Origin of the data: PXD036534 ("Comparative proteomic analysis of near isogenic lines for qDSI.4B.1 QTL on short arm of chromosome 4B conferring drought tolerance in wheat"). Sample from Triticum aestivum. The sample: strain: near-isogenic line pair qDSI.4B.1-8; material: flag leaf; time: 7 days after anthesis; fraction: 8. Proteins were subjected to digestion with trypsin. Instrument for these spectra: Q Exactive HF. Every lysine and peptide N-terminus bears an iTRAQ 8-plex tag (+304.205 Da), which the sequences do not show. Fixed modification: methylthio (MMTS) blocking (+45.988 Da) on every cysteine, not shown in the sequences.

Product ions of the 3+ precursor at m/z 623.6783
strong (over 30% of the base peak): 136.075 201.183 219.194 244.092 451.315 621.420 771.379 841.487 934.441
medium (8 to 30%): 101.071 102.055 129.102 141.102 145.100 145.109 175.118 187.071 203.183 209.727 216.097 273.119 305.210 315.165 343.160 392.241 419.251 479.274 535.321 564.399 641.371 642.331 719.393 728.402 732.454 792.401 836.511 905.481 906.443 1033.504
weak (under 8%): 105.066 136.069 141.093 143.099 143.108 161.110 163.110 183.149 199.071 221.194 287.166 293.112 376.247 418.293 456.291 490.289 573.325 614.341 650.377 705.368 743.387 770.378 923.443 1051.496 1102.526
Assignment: SSYEYVSQGLK, probability 99%
PTMs: only the fixed ones
Formula: C70[13C]14H133N19[15N]2O26
Error: -0.6 ppm
Peptide ends: one end was not made by the enzyme
Residues the ladder does not order: S7-Q8
Ions assigned:
  101.071 Imm-Q
  102.055 Imm-E
  136.075 Imm-Y
  216.097 internal-SQ
  273.119 internal-SQG
  293.112 internal-YE
  305.210 whole tag
  315.165 internal-VSQ
  392.241 b1
  451.315 y1
  479.274 b2
  564.399 y2
  614.341 y8(2+)
  621.420 y3
  642.331 b3
  732.454 y4-NH3
  743.387 a4
  771.379 b4
  836.511 y5
  906.443 a5
  934.441 b5
  1033.504 b6
  1102.526 b7-H2O